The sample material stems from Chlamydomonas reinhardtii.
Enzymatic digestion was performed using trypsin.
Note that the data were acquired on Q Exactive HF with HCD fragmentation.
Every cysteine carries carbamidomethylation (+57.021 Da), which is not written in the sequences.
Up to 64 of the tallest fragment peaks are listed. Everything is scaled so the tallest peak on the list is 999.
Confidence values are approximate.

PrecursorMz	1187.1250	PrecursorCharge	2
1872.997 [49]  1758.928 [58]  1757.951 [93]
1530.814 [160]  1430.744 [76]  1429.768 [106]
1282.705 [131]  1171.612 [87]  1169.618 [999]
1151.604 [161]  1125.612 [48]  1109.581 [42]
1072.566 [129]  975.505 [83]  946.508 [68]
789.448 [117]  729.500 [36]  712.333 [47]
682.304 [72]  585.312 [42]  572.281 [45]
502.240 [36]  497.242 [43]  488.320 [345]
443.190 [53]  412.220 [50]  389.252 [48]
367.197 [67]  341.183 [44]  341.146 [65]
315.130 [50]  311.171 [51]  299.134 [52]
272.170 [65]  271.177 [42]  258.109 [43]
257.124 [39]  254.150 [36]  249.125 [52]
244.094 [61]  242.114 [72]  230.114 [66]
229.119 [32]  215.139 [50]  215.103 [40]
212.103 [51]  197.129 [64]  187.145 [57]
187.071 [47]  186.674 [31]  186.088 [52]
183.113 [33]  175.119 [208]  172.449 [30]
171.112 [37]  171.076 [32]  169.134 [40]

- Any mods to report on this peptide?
  None.

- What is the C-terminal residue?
  Arginine, symbol R.

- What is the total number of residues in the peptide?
  24 residues long.

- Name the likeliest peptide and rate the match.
  LGTSAADGGLTFLPPGESVDVTLR
Posterior probability: 99%
Alternative assignments: -

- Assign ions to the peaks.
  * 175.119 = y_1
* 389.252 = y_3
* 488.320 = y_4
* 789.448 = y_7
* 975.505 = y_9
* 1072.566 = y_10
* 1169.618 = y_11
* 1282.705 = y_12
* 1429.768 = y_13
* 1530.814 = y_14
* 1757.951 = y_17
* 1872.997 = y_18
* 171.112 = b_2
* 271.177 = y_2-NH3
* 1151.604 = y_11-H2O
* 254.150 = b_3-H2O
* 341.183 = b_4-H2O
* 412.220 = b_5-H2O
* 712.333 = b_9-H2O
* 187.071 = int. AD
* 187.145 = int. LT-CO
* 197.129 = int. LT-H2O
* 212.103 = int. SAA-H2O
* 215.103 = int. VD
* 215.139 = int. LT
* 230.114 = int. SAA
* 244.094 = int. ADG
* 249.125 = int. TF
* 258.109 = int. AAD
* 315.130 = int. AADG